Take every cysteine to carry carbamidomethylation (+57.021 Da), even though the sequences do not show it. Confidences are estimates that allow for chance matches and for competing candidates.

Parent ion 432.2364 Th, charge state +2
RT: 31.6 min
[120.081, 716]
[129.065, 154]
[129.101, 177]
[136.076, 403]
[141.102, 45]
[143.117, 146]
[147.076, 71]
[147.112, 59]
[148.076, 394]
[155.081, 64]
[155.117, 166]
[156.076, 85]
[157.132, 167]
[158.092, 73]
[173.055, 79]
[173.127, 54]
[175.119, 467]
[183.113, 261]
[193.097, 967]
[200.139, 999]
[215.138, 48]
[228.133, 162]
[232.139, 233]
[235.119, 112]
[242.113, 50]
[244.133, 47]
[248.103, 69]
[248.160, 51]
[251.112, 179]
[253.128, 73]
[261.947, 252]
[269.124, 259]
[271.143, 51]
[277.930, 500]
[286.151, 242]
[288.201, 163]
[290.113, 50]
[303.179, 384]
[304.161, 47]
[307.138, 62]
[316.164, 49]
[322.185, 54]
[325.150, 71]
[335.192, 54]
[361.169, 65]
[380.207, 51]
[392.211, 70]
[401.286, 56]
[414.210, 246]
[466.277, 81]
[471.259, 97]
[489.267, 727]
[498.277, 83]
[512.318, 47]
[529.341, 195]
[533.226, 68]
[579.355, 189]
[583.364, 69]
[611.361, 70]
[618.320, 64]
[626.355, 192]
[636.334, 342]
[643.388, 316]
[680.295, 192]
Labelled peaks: {"F immonium": 120.081, "y1-H2O": 129.101, "y1": 147.112, "a2": 200.139, "b2": 228.133, "internal PGS": 242.113, "y2": 248.160, "y3": 335.192, "y4": 392.211, "y5-H2O": 471.259, "y5": 489.267, "y6-H2O": 618.320, "y6": 636.334}
Top hit: NLFPGSTK - very high
Modified residues: none; Formula: C39H62N10O12; Calculated mass: 862.4549 Da; Intensity explained: 30%; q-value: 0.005

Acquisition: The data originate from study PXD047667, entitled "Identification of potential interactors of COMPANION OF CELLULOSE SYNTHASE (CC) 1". Sample: Arabidopsis thaliana. Protein cleavage by trypsin. Instrument = Q Exactive HF; fragmentation = HCD.